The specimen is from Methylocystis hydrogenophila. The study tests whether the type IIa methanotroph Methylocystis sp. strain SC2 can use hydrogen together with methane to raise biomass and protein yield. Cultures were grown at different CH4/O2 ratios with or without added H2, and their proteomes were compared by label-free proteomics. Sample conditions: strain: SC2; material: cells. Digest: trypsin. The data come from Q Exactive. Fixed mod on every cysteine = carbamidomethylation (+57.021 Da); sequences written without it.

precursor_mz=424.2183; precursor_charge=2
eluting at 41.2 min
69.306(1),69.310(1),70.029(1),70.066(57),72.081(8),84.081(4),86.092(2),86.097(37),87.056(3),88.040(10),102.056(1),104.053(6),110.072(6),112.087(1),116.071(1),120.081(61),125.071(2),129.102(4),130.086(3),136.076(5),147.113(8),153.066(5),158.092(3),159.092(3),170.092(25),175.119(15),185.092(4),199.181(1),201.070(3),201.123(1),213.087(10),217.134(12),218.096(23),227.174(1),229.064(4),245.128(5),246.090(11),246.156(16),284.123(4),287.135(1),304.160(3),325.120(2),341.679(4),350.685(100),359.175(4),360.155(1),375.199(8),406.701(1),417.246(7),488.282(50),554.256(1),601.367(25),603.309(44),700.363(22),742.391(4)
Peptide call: FPDAIER
Certainty: near certain
PTMs: none; Mass error: -1.8 ppm; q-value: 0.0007; Order not fixed by the main ion series: none
Annotated peaks: 70.07 Imm-P | 86.10 Imm-L/I | 88.04 Imm-D | 102.06 Imm-E | 112.09 Imm-R-NH3 | 120.08 Imm-F | 158.09 y1-NH3 | 175.12 y1 | 185.09 internal PD-CO | 213.09 internal PD | 217.13 a2 | 245.13 b2 | 284.12 internal PDA | 287.14 y2-NH3 | 304.16 y2 | 341.68 y6-H2O++ | 350.69 y6++ | 360.16 b3 | 417.25 y3 | 488.28 y4 | 603.31 y5 | 700.36 y6